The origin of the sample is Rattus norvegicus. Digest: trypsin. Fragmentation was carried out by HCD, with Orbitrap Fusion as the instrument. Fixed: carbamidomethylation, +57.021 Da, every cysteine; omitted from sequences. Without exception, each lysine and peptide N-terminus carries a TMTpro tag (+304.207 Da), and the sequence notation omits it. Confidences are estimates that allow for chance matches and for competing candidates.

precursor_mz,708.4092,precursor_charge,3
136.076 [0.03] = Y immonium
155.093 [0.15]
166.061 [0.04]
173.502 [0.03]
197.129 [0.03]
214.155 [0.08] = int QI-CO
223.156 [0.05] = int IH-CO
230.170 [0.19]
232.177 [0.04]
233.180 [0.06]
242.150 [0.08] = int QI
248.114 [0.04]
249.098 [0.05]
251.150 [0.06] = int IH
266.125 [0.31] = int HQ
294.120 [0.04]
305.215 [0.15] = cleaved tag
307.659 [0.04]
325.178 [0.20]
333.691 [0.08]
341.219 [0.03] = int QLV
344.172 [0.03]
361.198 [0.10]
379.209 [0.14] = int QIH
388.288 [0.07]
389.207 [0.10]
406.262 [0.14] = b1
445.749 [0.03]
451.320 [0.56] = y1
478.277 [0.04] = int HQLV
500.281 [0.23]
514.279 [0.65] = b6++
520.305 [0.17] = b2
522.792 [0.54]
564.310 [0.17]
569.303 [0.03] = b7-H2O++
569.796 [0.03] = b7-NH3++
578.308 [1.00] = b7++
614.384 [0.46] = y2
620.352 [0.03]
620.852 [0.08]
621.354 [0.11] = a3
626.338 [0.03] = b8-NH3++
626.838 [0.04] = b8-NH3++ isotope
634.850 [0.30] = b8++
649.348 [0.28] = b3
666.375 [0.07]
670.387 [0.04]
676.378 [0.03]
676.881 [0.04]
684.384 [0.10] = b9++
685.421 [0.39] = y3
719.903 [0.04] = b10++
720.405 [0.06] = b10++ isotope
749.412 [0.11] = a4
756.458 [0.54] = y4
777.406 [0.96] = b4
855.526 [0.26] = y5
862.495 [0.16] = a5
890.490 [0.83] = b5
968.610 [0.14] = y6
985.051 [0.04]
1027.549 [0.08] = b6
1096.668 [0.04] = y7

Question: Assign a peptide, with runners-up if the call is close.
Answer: TNEQIHQLVAAYK
How sure: 0.99

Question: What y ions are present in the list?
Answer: y1, y2, y3, y4, y5, y6 and y7.

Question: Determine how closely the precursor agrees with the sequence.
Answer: That is an error of +1.2 ppm, since the calculated m/z is 708.4083.

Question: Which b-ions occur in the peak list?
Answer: b1, b2, b3, b4, b5, b6, b7, b8, b9 and b10.

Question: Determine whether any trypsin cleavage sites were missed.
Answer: No site was missed.